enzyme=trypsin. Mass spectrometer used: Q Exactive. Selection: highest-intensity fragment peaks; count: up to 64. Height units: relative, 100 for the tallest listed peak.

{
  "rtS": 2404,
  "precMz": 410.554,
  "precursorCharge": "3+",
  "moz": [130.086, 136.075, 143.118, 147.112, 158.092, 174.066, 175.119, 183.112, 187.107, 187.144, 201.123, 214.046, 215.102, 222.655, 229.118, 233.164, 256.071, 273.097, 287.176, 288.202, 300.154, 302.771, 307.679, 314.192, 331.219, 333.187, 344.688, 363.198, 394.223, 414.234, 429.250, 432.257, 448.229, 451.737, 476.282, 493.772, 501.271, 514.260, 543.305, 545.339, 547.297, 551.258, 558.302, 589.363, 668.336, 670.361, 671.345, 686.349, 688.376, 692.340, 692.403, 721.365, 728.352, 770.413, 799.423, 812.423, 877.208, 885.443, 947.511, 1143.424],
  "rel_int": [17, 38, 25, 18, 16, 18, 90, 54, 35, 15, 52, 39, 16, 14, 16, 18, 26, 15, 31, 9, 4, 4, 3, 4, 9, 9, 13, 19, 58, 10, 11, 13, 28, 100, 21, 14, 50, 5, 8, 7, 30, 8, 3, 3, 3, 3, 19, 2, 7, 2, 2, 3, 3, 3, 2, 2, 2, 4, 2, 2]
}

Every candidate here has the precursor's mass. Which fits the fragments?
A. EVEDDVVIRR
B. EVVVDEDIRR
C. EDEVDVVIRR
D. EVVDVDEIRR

Answer: D

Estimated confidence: 0.99
Peak annotations:
* 158.092 = y1-NH3
* 175.119 = y1
* 187.107 = int(VD-CO)
* 201.123 = a2
* 215.102 = int(VD)
* 222.655 = y3++
* 229.118 = b2
* 287.176 = y4++
* 314.192 = y2-NH3
* 331.219 = y2
* 344.688 = y5++
* 394.223 = y6++
* 451.737 = y7++
* 501.271 = y8++
* 514.260 = int(DEIR)
* 670.361 = y5-H2O
* 671.345 = y5-NH3
* 688.376 = y5
* 770.413 = y6-NH3
* 885.443 = y7-NH3